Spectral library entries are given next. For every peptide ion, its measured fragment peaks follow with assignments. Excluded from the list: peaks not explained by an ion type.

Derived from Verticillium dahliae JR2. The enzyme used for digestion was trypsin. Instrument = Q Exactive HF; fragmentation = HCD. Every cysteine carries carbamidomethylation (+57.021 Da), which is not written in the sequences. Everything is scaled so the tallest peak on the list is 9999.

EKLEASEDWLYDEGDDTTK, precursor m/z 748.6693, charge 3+
1043.42   9999 (y9);
880.35   8036 (y8);
159.09   5419 (immonium W);
765.33   4870 (y7);
636.28   4294 (y6);
902.41   3437 (b8);
1088.49   2651 (b9);
464.24   1700 (y4);
349.21   1677 (y3);
217.08   1597 (int SE);
279.10   1561 (int YD);
1156.51   1406 (y10);
240.13   1268 (b2-H2O);
251.10   1090 (int YD-CO);
1070.48   1059 (b9-H2O);
248.16   1034 (y2);
769.37   1025 (b7-H2O);
579.26   1009 (y5);
1025.41   903 (y9-H2O);
884.40   887 (b8-H2O);
302.11   864 (int DW)
Posterior probability: 99%